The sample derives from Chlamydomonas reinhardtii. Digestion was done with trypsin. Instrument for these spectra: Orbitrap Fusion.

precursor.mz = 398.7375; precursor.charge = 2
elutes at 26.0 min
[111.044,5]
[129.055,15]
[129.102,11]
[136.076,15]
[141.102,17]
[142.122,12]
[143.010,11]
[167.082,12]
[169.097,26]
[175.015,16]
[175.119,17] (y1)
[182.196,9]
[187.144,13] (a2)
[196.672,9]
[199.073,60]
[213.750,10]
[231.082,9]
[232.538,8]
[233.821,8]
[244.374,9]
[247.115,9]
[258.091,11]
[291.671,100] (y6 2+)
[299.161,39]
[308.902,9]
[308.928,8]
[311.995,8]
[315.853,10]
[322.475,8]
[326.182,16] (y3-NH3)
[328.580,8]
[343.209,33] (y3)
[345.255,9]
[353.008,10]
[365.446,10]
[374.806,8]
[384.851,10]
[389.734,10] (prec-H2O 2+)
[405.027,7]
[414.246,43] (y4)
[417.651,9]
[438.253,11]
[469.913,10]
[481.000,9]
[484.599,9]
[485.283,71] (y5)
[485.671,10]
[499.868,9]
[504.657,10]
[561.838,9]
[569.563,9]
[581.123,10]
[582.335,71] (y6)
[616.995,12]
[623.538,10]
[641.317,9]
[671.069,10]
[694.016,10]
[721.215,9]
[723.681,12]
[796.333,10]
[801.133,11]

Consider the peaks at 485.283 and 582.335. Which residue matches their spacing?
The gap amounts to 97.052; the matching residue is proline (P) at residue mass 97.053.

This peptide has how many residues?
Number of residues: 8.

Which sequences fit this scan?
LTPAAPAR (confidence 99%)